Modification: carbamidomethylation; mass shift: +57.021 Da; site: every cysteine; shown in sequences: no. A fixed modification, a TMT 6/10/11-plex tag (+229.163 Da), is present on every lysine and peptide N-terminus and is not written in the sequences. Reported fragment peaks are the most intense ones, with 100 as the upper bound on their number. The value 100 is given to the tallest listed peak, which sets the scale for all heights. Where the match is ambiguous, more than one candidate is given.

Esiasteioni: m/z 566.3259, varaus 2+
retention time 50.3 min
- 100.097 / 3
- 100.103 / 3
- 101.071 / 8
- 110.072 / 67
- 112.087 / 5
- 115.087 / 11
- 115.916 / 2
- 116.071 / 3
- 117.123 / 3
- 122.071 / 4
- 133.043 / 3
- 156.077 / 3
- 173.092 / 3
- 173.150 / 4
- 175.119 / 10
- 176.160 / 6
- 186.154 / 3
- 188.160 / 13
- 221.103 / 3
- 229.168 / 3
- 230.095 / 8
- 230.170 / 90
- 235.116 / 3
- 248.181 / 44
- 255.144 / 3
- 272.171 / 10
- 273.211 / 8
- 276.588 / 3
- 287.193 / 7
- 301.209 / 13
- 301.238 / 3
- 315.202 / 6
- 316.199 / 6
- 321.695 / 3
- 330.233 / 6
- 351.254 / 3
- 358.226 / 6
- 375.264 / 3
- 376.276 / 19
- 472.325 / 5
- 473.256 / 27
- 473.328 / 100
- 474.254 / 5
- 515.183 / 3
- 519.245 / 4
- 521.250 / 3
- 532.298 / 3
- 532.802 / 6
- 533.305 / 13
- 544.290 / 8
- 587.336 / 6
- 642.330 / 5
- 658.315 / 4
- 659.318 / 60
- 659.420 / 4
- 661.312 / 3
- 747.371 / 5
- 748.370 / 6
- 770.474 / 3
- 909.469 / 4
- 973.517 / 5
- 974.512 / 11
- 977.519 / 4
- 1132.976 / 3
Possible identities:
#1 GADADPK 0.95
Modified residues: only the fixed ones; Molecular formula: C43[13C]8H84N10[15N]2O16; Calculated mass: 1130.6337 Da; Share of listed intensity explained: 46%; From protein: Monocyte differentiation antigen CD14 (CD14, A0A8C0RD82); Taxon: Canis lupus
Matched peaks:
230.170	tag ion
287.193	b1
330.233	a2
358.226	b2
376.276	y1
473.256	b3
473.328	y2
544.290	b4
659.318	b5

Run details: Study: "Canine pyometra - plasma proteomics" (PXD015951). In terms of species, the sample is from Canis lupus familiaris. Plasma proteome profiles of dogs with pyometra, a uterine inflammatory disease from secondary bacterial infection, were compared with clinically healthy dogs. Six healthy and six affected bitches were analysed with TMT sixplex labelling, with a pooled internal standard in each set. Experimental condition: material: blood plasma. Digestion of the proteins employed trypsin. Instrument: Q Exactive Plus.